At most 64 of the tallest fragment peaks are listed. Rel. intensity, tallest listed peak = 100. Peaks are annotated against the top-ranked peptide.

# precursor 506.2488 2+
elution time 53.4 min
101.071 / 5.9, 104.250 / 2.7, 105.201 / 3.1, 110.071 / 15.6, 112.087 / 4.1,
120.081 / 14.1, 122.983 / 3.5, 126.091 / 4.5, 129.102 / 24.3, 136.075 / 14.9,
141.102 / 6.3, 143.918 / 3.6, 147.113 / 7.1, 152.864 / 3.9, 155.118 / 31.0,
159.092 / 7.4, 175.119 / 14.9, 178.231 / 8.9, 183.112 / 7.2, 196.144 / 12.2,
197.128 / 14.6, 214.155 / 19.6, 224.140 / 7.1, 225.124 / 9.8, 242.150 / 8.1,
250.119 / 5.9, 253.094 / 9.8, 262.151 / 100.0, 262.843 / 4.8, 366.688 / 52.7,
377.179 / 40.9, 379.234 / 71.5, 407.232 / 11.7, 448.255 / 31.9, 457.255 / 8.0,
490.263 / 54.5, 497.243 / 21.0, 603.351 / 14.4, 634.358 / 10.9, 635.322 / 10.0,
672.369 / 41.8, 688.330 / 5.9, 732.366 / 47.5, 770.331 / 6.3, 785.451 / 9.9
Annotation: 175.119: y1 +R, 262.151: y2 +S, 377.179: y3 +D, 490.263: y4 +L, 603.351: y5 +L, 242.150: b2 +QL, 635.322: b5 +S[Phospho]LL, 672.369: y6-H3PO4, 785.451: y7-H3PO4, 224.140: b2-H2O, 225.124: b2-NH3, 101.071: a1, 214.155: a2, 457.255: prec-H3PO4²⁺, 497.243: prec-H2O²⁺, 112.087: imm(R-NH3)
Sequence: QLS[Phospho]LLDSR (0.99)
Formula: C39H71N12O17P; Error: +3.2 ppm; Intensity explained: 45%; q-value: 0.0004; From protein: Dystonin (Dst, Q91ZU6); Residues: 5405-5412; Measured neutral mass: 1010.483 Da; Residues whose order the peaks leave open: Q1-L2

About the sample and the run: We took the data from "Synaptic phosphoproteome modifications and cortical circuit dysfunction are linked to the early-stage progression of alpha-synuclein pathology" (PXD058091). Sample source (organism): Mus musculus. Conditions of this sample: strain: C57; material: sensorimotor cortex homogenate; treatment: alpha-synuclein preformed fibrils; time: 3 months post-injection; extract: phosphopeptide enrichment (PolyMAC). The peptides come from proteins digested with trypsin. Acquired on Orbitrap Fusion Lumos with HCD.